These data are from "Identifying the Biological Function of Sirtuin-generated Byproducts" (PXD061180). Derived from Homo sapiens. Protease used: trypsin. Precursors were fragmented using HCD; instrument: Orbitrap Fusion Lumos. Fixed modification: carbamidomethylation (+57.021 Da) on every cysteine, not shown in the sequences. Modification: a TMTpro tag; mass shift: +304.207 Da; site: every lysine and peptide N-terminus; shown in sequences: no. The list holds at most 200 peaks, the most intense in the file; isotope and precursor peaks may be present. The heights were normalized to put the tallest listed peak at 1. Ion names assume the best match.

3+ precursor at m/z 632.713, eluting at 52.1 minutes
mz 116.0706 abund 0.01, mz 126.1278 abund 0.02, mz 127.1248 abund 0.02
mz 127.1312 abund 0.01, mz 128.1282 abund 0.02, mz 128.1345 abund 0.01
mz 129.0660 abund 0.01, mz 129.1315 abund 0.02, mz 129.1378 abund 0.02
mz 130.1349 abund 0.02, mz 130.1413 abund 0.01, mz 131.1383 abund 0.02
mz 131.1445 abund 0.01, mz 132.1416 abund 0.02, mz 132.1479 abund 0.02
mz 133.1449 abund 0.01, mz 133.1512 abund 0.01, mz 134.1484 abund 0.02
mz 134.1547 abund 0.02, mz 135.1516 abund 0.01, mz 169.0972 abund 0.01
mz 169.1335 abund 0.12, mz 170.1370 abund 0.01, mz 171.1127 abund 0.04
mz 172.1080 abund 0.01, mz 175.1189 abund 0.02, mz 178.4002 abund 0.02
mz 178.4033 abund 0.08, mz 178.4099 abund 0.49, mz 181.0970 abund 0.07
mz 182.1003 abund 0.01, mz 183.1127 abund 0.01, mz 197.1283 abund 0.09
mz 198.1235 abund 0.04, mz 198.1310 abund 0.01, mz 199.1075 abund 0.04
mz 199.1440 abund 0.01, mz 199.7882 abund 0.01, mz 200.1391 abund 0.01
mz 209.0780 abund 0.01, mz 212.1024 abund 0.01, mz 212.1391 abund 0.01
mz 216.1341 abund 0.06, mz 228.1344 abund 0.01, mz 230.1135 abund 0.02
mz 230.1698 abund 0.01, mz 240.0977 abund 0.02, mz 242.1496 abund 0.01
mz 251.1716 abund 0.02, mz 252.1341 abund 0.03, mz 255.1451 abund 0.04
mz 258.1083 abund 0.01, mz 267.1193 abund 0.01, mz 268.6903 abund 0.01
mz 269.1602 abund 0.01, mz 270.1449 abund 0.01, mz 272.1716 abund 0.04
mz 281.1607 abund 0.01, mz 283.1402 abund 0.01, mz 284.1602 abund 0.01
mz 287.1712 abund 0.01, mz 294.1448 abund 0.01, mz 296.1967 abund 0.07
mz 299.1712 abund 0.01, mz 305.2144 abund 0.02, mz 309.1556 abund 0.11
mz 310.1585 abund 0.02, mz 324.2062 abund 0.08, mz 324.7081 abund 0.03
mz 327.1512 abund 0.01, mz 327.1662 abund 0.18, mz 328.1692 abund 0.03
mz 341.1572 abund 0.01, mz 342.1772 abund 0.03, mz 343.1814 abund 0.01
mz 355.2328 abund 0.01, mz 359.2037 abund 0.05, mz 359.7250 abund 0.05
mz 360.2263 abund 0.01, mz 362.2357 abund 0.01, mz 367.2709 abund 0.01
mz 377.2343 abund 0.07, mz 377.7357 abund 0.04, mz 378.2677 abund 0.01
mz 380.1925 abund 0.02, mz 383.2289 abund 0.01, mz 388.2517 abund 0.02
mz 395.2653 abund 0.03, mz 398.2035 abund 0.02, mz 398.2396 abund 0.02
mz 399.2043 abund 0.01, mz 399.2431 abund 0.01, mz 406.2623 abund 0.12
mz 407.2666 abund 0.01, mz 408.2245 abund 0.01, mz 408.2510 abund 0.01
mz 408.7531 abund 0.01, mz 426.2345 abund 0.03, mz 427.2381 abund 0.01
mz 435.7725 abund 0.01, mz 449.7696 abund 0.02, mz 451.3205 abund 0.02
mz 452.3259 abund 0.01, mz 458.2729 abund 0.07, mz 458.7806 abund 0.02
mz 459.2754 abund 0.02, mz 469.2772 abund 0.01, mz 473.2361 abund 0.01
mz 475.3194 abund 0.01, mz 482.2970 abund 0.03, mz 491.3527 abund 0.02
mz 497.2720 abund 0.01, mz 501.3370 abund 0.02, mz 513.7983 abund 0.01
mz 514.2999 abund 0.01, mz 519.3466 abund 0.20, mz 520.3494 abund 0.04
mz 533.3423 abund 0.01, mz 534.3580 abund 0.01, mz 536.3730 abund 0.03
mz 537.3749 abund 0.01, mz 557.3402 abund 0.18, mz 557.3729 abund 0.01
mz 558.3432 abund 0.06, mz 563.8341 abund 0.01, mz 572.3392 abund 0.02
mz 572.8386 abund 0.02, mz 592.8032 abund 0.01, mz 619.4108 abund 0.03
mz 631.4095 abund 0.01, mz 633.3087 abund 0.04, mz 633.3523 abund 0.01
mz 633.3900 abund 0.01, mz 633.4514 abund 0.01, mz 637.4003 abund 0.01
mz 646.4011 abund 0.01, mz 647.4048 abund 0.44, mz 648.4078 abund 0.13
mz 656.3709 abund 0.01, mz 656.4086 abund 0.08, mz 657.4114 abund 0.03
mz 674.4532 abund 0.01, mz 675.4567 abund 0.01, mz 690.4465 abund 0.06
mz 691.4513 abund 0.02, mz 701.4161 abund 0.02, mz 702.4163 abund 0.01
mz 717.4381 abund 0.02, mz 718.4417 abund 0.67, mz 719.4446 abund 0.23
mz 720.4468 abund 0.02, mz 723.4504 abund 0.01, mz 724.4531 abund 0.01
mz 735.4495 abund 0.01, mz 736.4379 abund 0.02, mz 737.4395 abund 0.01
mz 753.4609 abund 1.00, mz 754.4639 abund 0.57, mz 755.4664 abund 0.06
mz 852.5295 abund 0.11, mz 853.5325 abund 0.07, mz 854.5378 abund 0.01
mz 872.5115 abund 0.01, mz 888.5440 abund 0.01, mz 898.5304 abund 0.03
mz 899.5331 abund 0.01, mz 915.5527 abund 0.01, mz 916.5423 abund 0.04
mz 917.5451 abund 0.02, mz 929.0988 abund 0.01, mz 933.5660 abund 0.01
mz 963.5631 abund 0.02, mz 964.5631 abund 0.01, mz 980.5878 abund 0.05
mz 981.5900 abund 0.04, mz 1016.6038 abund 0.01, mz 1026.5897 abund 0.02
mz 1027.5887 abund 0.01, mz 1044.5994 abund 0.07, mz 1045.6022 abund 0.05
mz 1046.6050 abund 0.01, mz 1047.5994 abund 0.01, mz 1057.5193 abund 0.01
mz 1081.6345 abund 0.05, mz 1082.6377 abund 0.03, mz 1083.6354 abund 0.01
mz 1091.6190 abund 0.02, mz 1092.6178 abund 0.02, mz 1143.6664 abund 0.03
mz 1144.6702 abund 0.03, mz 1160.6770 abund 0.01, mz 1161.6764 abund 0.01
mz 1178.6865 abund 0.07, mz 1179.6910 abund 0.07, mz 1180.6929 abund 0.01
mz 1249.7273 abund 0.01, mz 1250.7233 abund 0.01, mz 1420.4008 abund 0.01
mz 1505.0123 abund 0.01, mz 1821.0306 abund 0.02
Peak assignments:
126.1278: reporter ion
127.1248: reporter ion
127.1312: reporter ion
128.1282: reporter ion
128.1345: reporter ion
129.1315: reporter ion
129.1378: reporter ion
130.1349: reporter ion
130.1413: reporter ion
131.1383: reporter ion
131.1445: reporter ion
132.1416: reporter ion
132.1479: reporter ion
133.1449: reporter ion
133.1512: reporter ion
134.1484: reporter ion
134.1547: reporter ion
135.1516: reporter ion
169.0972: AP internal
169.1335: VP-CO internal
170.1370: VP-CO internal isotope
171.1127: PT-CO internal
175.1189: y1+
181.0970: PT-H2O internal
182.1003: PT-H2O internal isotope
197.1283: VP internal
198.1310: VP internal isotope
199.1075: PT internal
199.1440: VV internal
200.1391: QV-CO internal
212.1024: TQ-H2O internal
228.1344: QV internal
230.1135: TQ internal
242.1496: IQ internal
252.1341: APT-H2O internal
255.1451: y2-NH3+
270.1449: APT internal
272.1716: y2+
284.1602: VSP internal
296.1967: VPV internal
305.2144: whole tag
309.1556: PTQ-H2O internal
310.1585: PTQ-H2O internal isotope
327.1662: PTQ internal
328.1692: PTQ internal isotope
342.1772: y3-NH3+
343.1814: y3-NH3+ isotope
359.2037: y3+
377.2343: y7++
377.7357: y7++ isotope
378.2677: a1+
383.2289: VVSP internal
395.2653: VPVV internal
398.2035: QAPT internal
399.2043: QAPT internal isotope
406.2623: b1+
407.2666: b1+ isotope
426.2345: PTQV internal
427.2381: PTQV internal isotope
458.2729: y4+
459.2754: y4+ isotope
482.2970: PVVVS internal
491.3527: a2+
501.3370: b2-H2O+
519.3466: b2+
520.3494: b2+ isotope
557.3402: y5+
558.3432: y5+ isotope
619.4108: a3+
647.4048: b3+
648.4078: b3+ isotope
656.4086: y6+
657.4114: y6+ isotope
690.4465: a4+
691.4513: a4+ isotope
701.4161: b4-NH3+
702.4163: b4-NH3+ isotope
718.4417: b4+
719.4446: b4+ isotope
720.4468: b4+ 2nd isotope
735.4495: y7-H2O+
736.4379: y7-NH3+
737.4395: y7-NH3+ isotope
753.4609: y7+
754.4639: y7+ isotope
755.4664: y7+ 2nd isotope
852.5295: y8+
853.5325: y8+ isotope
854.5378: y8+ 2nd isotope
888.5440: a6+
898.5304: b6-H2O+
899.5331: b6-H2O+ isotope
916.5423: b6+
917.5451: b6+ isotope
963.5631: y9-NH3+
964.5631: y9-NH3+ isotope
980.5878: y9+
981.5900: y9+ isotope
1016.6038: a7+
1026.5897: b7-H2O+
1027.5887: b7-H2O+ isotope
1044.5994: b7+
1045.6022: b7+ isotope
1046.6050: b7+ 2nd isotope
1047.5994: b7+ 3rd isotope
1081.6345: y10+
1082.6377: y10+ isotope
1083.6354: y10+ 2nd isotope
1143.6664: b8+
1144.6702: b8+ isotope
1160.6770: y11-H2O+
1161.6764: y11-H2O+ isotope
1178.6865: y11+
1179.6910: y11+ isotope
1180.6929: y11+ 2nd isotope
1249.7273: y12+
Putative peptide: TIQAPTQVPVVVSPR
P(correct): 0.99
Other candidates: none
PTMs: only the fixed ones
Theoretical neutral mass: 1895.1165 Da
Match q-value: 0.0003
Protein: ETS-related transcription factor Elf-1 (ELF1, P32519)
Residues: 420-434
Species: Homo sapiens
Precursor neutral mass: 1895.117 Da
Residues the ladder does not order: none